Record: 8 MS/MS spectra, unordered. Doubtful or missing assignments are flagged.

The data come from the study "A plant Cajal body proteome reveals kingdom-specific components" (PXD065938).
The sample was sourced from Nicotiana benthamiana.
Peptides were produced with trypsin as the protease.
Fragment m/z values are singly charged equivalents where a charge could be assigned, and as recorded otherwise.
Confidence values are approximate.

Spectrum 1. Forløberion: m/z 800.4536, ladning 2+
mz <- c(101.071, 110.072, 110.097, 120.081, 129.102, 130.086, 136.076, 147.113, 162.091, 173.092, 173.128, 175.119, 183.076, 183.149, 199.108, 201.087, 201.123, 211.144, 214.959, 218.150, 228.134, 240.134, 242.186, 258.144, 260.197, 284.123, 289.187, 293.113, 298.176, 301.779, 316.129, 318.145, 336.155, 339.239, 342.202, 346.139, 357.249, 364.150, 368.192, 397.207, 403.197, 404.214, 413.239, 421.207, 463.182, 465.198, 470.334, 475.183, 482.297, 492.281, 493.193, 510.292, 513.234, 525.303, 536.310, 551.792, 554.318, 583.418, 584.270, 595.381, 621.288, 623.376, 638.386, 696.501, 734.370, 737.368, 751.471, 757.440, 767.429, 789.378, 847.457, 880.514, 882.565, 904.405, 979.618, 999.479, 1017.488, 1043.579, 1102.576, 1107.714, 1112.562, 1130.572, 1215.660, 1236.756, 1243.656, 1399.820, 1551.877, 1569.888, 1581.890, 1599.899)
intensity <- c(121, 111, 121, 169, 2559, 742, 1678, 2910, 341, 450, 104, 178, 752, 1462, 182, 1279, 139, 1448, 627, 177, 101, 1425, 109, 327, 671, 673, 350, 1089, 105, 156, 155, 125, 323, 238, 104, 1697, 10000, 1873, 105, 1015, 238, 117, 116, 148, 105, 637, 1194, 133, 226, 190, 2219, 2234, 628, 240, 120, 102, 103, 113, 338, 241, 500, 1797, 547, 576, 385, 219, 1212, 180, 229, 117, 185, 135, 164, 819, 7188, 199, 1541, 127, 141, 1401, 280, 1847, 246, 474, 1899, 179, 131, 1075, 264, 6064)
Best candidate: (+26)-SSYEKPADLIIPIK [likely, 80%]; another sequence or form [long shot, 20%]
Assignments:
147.11 → y1
260.20 → y2
357.25 → y3
470.33 → y4
583.42 → y5
696.50 → y6
882.57 → y8
979.62 → y9
1107.71 → y10
1236.76 → y11
1399.82 → y12
201.09 → b2
364.15 → b3
493.19 → b4
621.29 → b5
789.38 → b7
904.41 → b8
1017.49 → b9
1130.57 → b10
1243.66 → b11
129.10 → y1-H2O
130.09 → y1-NH3
242.19 → y2-H2O
339.24 → y3-H2O
183.08 → b2-H2O
346.14 → b3-H2O
475.18 → b4-H2O
999.48 → b9-H2O
1112.56 → b10-H2O
173.09 → a2
336.16 → a3
465.20 → a4
1102.58 → a10
1215.66 → a11
1599.90 → precursor
183.15 → int IP-CO
211.14 → int IP
240.13 → int EK-H2O
258.14 → int EK
284.12 → int PAD
293.11 → int YE
342.20 → int DLI
397.21 → int PADL
403.20 → int YEK-H2O
413.24 → int ADLI
421.21 → int YEK
510.29 → int PADLI
623.38 → int PADLII
136.08 → imm. Y

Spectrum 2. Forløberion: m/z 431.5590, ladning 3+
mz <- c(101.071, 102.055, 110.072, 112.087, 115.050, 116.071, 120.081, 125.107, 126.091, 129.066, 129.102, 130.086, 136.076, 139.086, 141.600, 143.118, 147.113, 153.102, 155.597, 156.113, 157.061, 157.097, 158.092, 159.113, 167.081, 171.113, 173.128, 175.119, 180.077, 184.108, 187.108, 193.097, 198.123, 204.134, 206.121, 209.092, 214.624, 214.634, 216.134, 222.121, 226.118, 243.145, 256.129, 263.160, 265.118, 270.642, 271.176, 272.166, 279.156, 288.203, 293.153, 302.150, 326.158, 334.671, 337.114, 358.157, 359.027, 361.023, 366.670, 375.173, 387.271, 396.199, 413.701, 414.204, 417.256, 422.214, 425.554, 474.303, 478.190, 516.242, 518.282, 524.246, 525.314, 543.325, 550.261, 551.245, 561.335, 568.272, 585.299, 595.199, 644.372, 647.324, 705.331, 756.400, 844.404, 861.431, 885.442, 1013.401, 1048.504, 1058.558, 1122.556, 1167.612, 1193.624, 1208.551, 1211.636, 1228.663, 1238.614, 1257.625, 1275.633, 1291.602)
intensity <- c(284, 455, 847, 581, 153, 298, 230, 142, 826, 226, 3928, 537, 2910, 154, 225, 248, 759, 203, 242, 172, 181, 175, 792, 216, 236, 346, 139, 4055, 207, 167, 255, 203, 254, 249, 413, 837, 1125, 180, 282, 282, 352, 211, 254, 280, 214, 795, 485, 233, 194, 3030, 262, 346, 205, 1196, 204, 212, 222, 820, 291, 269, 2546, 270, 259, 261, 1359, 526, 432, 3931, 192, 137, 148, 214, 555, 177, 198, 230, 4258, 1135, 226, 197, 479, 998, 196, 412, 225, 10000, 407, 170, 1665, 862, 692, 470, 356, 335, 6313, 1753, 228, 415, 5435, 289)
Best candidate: (ac)-KREEM(ox)SSVLR [likely, 75%]; K(ac)REEM(ox)SSVLR [long shot, 10%]; another sequence or form [long shot, 15%]
Assignments under the best match:
175.12 → y1
288.20 → y2
387.27 → y3
474.30 → y4
561.34 → y5
1122.56 → y9
171.11 → b1
585.30 → b4
293.15 → b4(2+)
366.67 → b5(2+)
158.09 → y1-NH3
271.18 → y2-NH3
543.33 → y5-H2O
272.17 → y5-H2O(2+)
644.37 → y6-CH4SO
1058.56 → y9-CH4SO
155.60 → b2-NH3(2+)
568.27 → b4-NH3
358.16 → b5-NH3(2+)
143.12 → a1
425.55 → precursor-H2O(3+)
102.06 → imm. E
112.09 → imm. R-NH3

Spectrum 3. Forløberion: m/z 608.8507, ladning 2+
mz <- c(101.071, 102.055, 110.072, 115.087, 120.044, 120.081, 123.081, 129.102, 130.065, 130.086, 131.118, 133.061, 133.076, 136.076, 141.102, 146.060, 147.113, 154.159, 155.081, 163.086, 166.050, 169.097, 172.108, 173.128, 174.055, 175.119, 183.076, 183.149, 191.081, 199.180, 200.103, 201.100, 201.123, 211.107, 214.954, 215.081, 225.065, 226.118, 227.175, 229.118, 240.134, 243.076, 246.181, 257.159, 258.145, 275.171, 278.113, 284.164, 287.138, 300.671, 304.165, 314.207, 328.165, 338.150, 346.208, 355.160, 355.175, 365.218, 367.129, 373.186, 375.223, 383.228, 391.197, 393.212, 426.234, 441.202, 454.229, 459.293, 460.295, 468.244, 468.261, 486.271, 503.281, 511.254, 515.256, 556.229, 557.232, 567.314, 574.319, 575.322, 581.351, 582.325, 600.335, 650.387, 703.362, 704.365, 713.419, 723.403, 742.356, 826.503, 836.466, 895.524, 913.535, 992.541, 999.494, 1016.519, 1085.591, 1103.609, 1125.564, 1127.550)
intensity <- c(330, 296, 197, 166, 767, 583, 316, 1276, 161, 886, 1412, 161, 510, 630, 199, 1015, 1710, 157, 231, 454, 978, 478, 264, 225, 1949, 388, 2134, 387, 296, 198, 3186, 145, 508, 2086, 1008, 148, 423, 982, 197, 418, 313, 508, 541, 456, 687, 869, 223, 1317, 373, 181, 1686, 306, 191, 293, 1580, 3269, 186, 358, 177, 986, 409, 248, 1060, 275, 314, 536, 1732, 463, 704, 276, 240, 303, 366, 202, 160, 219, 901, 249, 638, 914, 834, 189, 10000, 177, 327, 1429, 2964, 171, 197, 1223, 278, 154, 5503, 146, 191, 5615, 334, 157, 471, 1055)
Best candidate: LW(kyn)SLLPQEVK [very likely, 90%]
Assignments:
147.11 → y1
246.18 → y2
375.22 → y3
503.28 → y4
600.34 → y5
300.67 → y5(2+)
713.42 → y6
826.50 → y7
913.54 → y8
1103.61 → y9
304.17 → b2
391.20 → b3
129.10 → y1-H2O
130.09 → y1-NH3
582.33 → y5-H2O
895.52 → y8-H2O
1085.59 → y9-H2O
373.19 → b3-H2O
486.27 → b4-H2O
314.21 → int SLL
355.16 → int PQE
454.23 → int PQEV
468.24 → int LPQE
101.07 → imm. Q
102.06 → imm. E

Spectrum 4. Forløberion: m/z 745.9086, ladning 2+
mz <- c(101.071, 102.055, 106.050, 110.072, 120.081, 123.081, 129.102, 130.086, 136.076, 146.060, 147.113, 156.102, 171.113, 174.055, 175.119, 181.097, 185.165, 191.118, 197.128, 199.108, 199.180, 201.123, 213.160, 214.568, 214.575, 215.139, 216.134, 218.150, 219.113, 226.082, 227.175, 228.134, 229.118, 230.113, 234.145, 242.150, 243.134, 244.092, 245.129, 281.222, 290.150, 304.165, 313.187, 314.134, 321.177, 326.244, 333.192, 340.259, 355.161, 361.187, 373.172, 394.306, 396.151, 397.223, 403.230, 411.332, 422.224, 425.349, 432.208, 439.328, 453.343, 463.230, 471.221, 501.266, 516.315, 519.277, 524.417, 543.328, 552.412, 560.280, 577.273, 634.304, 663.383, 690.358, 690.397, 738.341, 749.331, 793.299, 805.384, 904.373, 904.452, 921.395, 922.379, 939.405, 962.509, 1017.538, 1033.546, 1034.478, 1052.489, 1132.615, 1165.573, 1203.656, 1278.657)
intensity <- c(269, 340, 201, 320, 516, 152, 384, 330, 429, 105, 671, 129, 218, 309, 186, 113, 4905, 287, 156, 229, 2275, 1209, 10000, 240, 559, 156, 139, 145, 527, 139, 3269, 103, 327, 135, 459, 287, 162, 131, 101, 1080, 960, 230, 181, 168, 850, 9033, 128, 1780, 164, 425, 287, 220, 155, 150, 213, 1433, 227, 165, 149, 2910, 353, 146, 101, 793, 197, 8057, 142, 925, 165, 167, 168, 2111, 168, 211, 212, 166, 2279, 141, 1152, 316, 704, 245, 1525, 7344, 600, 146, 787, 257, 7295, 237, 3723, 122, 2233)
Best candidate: VLLLIW(kyn)DDPTSSK [very likely, 90%]
Assignments:
147.11 → y1
234.15 → y2
321.18 → y3
422.22 → y4
519.28 → y5
634.30 → y6
749.33 → y7
939.41 → y8
1052.49 → y9
1165.57 → y10
1278.66 → y11
213.16 → b2
326.24 → b3
439.33 → b4
552.41 → b5
129.10 → y1-H2O
130.09 → y1-NH3
216.13 → y2-H2O
501.27 → y5-H2O
921.40 → y8-H2O
922.38 → y8-NH3
1034.48 → y9-H2O
185.17 → a2
411.33 → a4
524.42 → a5
171.11 → int PT-CO
181.10 → int PT-H2O
199.11 → int PT
199.18 → int LL-CO
227.18 → int LL
304.17 → int IW(kyn)
314.13 → int DPT
340.26 → int LLL
373.17 → int PTSS
453.34 → int LLLI

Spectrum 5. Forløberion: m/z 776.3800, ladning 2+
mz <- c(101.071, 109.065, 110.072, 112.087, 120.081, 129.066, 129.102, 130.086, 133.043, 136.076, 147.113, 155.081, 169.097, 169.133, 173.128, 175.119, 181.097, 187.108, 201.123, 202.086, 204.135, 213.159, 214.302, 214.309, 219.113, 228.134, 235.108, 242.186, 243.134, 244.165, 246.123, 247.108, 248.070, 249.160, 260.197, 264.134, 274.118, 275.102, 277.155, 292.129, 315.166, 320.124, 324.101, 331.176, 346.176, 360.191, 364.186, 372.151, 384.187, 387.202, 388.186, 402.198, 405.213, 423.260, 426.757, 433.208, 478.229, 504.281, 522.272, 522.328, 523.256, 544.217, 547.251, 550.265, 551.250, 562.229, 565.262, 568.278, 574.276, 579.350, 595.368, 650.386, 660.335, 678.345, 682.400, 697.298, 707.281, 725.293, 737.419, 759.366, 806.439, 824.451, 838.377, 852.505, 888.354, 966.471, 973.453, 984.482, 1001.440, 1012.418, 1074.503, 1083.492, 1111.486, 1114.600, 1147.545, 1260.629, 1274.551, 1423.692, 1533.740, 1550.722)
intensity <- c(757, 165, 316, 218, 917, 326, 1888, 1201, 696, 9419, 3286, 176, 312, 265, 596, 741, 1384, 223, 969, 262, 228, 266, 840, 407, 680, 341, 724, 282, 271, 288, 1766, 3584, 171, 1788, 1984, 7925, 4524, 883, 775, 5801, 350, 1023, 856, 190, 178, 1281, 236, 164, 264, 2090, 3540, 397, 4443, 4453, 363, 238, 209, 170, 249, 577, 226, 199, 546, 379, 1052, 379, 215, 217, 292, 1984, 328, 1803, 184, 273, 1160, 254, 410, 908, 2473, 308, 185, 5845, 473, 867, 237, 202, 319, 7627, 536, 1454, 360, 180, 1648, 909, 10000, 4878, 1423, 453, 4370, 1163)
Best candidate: QYIYC(cam)SSAGVYLK [near certain, 99%]
Assignments:
147.11 → y1
260.20 → y2
423.26 → y3
522.33 → y4
579.35 → y5
650.39 → y6
737.42 → y7
824.45 → y8
984.48 → y9
1147.55 → y10
574.28 → y10(2+)
1260.63 → y11
1423.69 → y12
292.13 → b2
405.21 → b3
568.28 → b4
129.10 → y1-H2O
130.09 → y1-NH3
242.19 → y2-H2O
806.44 → y8-H2O
966.47 → y9-H2O
274.12 → b2-H2O
275.10 → b2-NH3
387.20 → b3-H2O
388.19 → b3-NH3
550.27 → b4-H2O
551.25 → b4-NH3
1012.42 → b9-H2O
1111.49 → b10-H2O
1274.55 → b11-H2O
101.07 → a1
264.13 → a2
129.07 → int AG
228.13 → int AGV
248.07 → int C(cam)S
249.16 → int YI-CO
277.16 → int YI
315.17 → int SAGV
324.10 → int YC(cam)
133.04 → imm. C(cam)
136.08 → imm. Y

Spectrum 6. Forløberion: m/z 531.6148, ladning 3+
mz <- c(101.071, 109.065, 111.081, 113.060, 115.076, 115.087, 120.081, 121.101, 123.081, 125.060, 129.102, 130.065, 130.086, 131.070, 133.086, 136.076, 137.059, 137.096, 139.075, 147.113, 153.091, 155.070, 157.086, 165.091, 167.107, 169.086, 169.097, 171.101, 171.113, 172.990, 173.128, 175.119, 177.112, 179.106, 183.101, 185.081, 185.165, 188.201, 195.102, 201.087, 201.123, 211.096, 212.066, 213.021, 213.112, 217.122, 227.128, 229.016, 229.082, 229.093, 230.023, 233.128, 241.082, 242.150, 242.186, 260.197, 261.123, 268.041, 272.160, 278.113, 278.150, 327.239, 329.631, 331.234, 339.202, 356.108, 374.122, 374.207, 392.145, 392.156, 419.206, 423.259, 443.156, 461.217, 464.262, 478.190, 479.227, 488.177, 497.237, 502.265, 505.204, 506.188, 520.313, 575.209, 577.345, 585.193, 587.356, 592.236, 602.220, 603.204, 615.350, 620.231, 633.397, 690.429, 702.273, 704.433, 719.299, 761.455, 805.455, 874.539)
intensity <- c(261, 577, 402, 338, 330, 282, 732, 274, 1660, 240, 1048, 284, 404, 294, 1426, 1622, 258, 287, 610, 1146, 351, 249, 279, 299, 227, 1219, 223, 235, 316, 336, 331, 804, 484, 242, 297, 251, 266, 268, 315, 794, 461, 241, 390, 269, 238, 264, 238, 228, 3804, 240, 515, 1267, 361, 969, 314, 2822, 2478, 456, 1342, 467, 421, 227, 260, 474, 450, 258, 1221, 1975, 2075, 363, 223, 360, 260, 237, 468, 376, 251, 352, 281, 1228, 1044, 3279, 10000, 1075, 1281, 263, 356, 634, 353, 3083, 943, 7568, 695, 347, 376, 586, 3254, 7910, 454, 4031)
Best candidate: (+26)-SDYNNVIGALPYLK [very likely, 90%]
Assignments:
147.11 → y1
260.20 → y2
423.26 → y3
520.31 → y4
633.40 → y5
704.43 → y6
761.46 → y7
874.54 → y8
229.08 → b2
392.15 → b3
506.19 → b4
620.23 → b5
719.30 → b6
129.10 → y1-H2O
130.09 → y1-NH3
242.19 → y2-H2O
488.18 → b4-H2O
602.22 → b5-H2O
603.20 → b5-NH3
702.27 → b6-NH3
201.09 → a2
478.19 → a4
592.24 → a5
171.11 → int IG
229.09 → int NN
233.13 → int PY-CO
242.15 → int IGA
261.12 → int PY
278.11 → int YN
339.20 → int GALP
374.21 → int LPY
392.16 → int YNN
136.08 → imm. Y

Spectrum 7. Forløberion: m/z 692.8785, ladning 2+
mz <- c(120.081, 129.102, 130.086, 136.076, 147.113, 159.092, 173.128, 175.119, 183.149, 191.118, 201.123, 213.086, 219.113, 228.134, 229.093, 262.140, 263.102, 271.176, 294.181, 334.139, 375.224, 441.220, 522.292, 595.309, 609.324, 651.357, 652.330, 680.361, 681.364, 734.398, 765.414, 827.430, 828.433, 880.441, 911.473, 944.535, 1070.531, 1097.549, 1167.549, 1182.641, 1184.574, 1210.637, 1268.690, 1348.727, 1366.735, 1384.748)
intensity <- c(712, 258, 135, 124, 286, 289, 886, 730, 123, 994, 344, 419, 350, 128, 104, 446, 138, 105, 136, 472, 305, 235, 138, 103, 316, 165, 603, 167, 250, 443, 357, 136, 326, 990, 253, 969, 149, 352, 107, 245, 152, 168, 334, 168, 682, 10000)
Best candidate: (ac)-QNRPIPYWIR [very likely, 85%]; another sequence or form [long shot, 15%]
Assignments:
175.12 → y1
734.40 → y5
944.54 → y7
441.22 → b3
651.36 → b5
911.47 → b7
1097.55 → b8
1210.64 → b9
271.18 → y2-NH3
1182.64 → a9
1384.75 → precursor
136.08 → imm. Y
159.09 → imm. W

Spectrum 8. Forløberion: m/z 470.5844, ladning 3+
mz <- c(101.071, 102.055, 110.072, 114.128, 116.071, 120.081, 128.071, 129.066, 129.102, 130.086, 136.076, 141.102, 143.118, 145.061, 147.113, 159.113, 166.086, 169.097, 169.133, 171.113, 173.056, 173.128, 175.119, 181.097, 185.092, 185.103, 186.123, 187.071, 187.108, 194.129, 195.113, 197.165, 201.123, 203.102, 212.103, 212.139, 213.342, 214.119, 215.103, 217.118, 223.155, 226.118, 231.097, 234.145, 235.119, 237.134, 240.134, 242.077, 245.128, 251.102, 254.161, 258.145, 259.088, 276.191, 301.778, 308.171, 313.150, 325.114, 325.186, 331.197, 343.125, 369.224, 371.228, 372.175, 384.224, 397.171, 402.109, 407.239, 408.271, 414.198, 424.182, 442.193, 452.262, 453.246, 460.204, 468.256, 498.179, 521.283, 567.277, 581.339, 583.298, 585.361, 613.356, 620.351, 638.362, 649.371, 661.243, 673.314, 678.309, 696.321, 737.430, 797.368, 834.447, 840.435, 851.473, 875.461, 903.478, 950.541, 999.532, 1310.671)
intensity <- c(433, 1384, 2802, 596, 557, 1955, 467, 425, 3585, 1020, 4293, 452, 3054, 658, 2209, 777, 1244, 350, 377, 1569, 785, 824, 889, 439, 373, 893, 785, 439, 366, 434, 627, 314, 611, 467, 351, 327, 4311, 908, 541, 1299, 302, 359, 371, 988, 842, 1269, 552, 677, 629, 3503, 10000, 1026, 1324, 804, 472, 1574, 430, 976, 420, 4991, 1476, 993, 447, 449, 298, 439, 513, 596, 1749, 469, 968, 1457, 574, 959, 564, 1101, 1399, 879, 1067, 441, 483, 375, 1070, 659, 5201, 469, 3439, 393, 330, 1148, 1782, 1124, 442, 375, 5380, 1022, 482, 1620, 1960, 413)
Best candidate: VN(deam)GSTVNVGIHPSK [near certain, 98%]
Assignments:
147.11 → y1
234.15 → y2
331.20 → y3
468.26 → y4
581.34 → y5
638.36 → y6
737.43 → y7
851.47 → y8
950.54 → y9
1310.67 → y13
215.10 → b2
460.20 → b5
673.31 → b7
129.10 → y1-H2O
130.09 → y1-NH3
217.12 → y2-NH3
226.12 → y4-NH3(2+)
620.35 → y6-H2O
834.45 → y8-NH3
442.19 → b5-H2O
187.11 → a2
308.17 → int GIH
384.22 → int NVGI
407.24 → int VGIH
110.07 → imm. H